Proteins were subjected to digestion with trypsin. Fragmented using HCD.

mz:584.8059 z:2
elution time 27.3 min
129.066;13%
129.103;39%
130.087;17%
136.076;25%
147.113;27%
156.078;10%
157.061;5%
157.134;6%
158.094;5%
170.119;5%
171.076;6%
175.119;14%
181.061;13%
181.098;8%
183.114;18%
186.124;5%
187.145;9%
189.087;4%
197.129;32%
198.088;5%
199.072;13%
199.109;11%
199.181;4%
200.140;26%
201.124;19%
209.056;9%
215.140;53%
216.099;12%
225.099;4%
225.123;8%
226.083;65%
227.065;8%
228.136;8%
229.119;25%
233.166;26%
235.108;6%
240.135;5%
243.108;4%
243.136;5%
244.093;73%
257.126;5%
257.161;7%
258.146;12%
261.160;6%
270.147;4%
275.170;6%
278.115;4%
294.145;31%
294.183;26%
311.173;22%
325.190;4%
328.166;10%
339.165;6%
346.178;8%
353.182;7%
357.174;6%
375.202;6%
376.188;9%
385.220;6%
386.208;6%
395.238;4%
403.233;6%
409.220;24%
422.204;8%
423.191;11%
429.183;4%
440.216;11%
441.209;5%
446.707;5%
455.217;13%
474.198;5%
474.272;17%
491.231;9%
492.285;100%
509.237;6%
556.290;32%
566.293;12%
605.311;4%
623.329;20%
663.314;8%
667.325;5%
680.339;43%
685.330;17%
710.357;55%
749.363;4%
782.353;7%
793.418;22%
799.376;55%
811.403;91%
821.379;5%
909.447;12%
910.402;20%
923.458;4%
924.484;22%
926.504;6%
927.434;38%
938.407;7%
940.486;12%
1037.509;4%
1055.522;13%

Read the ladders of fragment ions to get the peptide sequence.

Precursor (2+) at m/z 584.8059: neutral mass 1167.597 Da.

y series, C-terminal residue first, counted from water plus a proton (19.018):
y1 147.113: +128.095 = K
y2 275.170: +128.057 = Q
y3 403.233: +128.063 = Q
y4 566.293: +163.060 = Y
y5 680.339: +114.046 = N
y6 793.418: +113.079 = L/I
y7 940.486: +147.068 = F
y8 1055.522: +115.036 = D
How far from the last y ion to MH+? 113.08 = L/I

b ions in order from the N-terminus, measured from a proton (1.007):
b2 229.119: +228.112 = a gap (could be D + L/I, or E + V, or M + P, in either order)
b3 376.188: +147.069 = F

The peptide in the match is LDFINYQQK, at 1167.592 Da by calculation. The ladders do not distinguish L from I.

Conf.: secure
Matched peaks: 680.339 = y5; 129.103 = y1-H2O; 147.113 = y1; 229.119 = b2; 136.076 = Y immonium; 793.418 = y6; 201.124 = a2; 130.087 = y1-NH3; 1055.522 = y8; 258.146 = y2-NH3; 566.293 = y4; 940.486 = y7; 376.188 = b3; 663.314 = y5-NH3; 257.161 = y2-H2O; 275.170 = y2; 386.208 = y3-NH3; 385.220 = y3-H2O; 403.233 = y3; 923.458 = y7-NH3; 749.363 = b6-NH3; 1037.509 = y8-H2O